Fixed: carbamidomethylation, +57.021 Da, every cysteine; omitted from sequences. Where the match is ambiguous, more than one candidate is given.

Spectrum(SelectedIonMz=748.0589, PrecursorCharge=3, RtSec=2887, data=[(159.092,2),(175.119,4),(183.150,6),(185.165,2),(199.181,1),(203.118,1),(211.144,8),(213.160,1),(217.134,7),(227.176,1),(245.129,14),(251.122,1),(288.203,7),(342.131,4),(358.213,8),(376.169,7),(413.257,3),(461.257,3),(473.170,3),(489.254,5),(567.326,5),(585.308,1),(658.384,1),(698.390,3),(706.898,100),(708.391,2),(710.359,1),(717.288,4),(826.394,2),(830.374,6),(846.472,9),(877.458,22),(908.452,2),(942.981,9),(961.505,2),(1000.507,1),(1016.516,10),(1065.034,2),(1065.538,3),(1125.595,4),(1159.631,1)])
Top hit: LPFMPEDPRVVDSTGALELR
Probability correct: 0.99
Mods: none | Chemical formula: C99H160N26O31S | Monoisotopic mass: 2241.1464 Da | Precursor error: +3.8 ppm | Bond coverage: 11 of 19 | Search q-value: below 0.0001 | Neutral mass: 2241.155 Da
Interpreted peaks:
y13++: 706.90
y16++: 877.46
internal PF: 245.13
y18++: 1016.52
y8: 846.47
y17++: 942.98
b3: 358.21
b2: 211.14
y2: 288.20
internal PFM: 376.17
internal PF-CO: 217.13
b7: 830.37
a2: 183.15
internal PRVVD: 567.33
b4: 489.25
internal PED: 342.13
y1: 175.12
internal PFMPED: 717.29
y19++ isotope: 1065.54
a4: 461.26
internal MPED: 473.17
y13-NH3++: 698.39
y19++: 1065.03
y9: 961.51
y19+++: 710.36
y11: 1159.63
y6: 658.38

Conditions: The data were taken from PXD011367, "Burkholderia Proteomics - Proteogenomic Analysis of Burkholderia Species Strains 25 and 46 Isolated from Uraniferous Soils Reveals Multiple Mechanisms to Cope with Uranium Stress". Organism(s): Burkholderia sp. H5.7(2011). The sample: strain: SRS-46; genome: SAMN08567954; material: cells; treatment: untreated (no uranium); dose: 0 µM uranium; time: 1 day; medium: 4 M medium with 0.04% yeast extract. Peptides were produced with trypsin as the protease. Instrument = Q Exactive.